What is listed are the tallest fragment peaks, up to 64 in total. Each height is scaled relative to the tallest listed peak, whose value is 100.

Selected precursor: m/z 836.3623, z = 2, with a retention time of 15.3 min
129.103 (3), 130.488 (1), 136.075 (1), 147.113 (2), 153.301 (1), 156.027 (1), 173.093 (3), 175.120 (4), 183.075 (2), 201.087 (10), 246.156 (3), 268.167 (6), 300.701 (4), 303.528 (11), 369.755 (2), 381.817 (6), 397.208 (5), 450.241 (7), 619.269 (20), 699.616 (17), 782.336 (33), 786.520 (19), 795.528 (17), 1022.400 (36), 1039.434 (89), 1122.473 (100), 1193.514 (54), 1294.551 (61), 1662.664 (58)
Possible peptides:
  EAITAM[+15.9949]QEYEDEAR	0.90
Calculated monoisotopic mass: 1670.7094 Da; Precursor mass error: +0.4 ppm; Share of listed intensity explained: 73%; From protein: Uncharacterized protein (CHLRE_11g477850v5, A0A2K3D8G2); Location: 1008-1021; Protein's organism: Chlamydomonas reinhardtii; Measured neutral mass: 1670.710 Da
Fragment ions:
m/z 136.075: immonium Y
m/z 173.093: a2
m/z 175.120: y1
m/z 183.075: b2-H2O
m/z 201.087: b2
m/z 246.156: y2
m/z 397.208: b4-H2O
m/z 619.269: y5
m/z 782.336: y6
m/z 1022.400: y8-NH3
m/z 1039.434: y8
m/z 1122.473: y9-CH4SO
m/z 1193.514: y10-CH4SO
m/z 1294.551: y11-CH4SO

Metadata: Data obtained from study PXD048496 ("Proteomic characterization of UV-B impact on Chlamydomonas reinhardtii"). In terms of species, the sample is from Chlamydomonas reinhardtii. Recorded for this sample: material: cells, membrane-enriched pellet; treatment: UV-B; time: 16 h; medium: High Salt Medium. Proteolysis was carried out with trypsin. Acquired on Q Exactive HF.